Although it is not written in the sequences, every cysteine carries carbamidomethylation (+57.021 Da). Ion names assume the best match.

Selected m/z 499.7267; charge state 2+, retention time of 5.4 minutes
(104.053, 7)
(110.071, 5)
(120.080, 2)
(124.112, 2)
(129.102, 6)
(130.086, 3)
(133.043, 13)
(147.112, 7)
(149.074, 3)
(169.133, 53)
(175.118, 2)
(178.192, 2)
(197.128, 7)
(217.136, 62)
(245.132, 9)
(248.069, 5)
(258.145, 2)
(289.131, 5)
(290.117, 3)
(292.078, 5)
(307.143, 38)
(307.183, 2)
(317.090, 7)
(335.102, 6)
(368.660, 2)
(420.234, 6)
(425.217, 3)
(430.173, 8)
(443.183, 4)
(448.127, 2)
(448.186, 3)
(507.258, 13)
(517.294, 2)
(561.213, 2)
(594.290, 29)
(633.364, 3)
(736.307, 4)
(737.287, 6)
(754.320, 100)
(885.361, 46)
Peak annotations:
104.05	immonium M
129.10	y1-H2O
130.09	y1-NH3
133.04	immonium C(cam)
147.11	y1
217.14	a2
245.13	b2
248.07	CS internal
289.13	y2-H2O
290.12	y2-NH3
292.08	MC internal
307.14	y2
317.09	CSS-H2O internal
335.10	CSS internal
368.66	y6-H2O²⁺
443.18	y7²⁺
448.19	CSSI internal
507.26	y4
561.21	b5-H2O
594.29	y5
736.31	y6-H2O
737.29	y6-NH3
754.32	y6
885.36	y7
Assignment: IMCSSICK (confidence 0.99)
Modifications: only the fixed ones | Mass error: -0.6 ppm | Share of listed intensity explained: 79% | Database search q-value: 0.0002 | Precursor neutral mass: 997.439 Da | Order taken from the database: S5-I6

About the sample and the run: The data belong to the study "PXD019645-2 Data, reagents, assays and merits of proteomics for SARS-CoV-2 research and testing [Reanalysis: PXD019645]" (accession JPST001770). The proteins were cleaved with trypsin. The spectra were recorded on Orbitrap Fusion Lumos.